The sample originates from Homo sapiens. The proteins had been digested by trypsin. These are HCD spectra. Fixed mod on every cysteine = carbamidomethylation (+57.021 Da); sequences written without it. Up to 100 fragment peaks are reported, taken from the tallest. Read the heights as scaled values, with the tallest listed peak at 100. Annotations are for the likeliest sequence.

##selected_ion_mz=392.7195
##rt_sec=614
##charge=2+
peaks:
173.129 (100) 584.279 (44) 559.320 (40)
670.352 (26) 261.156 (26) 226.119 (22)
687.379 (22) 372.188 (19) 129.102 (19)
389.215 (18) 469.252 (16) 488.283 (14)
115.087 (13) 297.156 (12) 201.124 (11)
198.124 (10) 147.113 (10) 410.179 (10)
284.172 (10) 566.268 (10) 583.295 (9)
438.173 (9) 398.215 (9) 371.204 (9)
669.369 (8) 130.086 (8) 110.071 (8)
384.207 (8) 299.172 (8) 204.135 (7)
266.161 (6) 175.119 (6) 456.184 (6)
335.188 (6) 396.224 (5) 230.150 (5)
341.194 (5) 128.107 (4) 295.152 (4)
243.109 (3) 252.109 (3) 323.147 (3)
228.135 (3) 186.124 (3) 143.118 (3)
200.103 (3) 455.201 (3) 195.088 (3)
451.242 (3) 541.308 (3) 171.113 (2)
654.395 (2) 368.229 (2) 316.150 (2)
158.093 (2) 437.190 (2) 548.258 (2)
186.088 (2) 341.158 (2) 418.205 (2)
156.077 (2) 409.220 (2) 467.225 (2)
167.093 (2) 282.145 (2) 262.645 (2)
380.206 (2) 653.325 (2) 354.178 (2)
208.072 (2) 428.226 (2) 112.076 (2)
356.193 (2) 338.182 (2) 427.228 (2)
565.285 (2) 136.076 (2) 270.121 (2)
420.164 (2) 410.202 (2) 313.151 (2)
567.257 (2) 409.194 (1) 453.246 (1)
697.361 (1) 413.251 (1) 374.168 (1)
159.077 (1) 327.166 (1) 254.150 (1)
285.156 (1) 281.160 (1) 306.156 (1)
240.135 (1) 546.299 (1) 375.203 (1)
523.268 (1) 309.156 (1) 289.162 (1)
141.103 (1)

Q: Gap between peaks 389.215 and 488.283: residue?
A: The interval measures 99.068 and matches valine (V), residue mass 99.068.

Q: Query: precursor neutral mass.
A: That works out to 783.424 Da: (m/z − 1.00728) × 2.

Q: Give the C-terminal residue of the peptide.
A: Residue: lysine (K).

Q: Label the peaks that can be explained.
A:
mz,ion
559.32,y6
670.35,y7-NH3
261.16,y3
226.12,b2
687.38,y7
372.19,y4-NH3
129.10,y1-H2O
389.22,y4
488.28,y5
297.16,b3
198.12,a2
147.11,y1
371.20,y4-H2O
130.09,y1-NH3
384.21,parent-NH3++
299.17,internal-QAV
204.14,y2
396.22,b4
243.11,internal-QGG
186.12,y2-H2O
368.23,a4
356.19,internal-AVQG
427.23,internal-QAVQ
285.16,internal-VQG

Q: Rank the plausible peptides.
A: PQAVQGGK (confidence 99%)

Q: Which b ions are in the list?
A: b2, b3 and b4.

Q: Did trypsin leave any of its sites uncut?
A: The peptide contains none.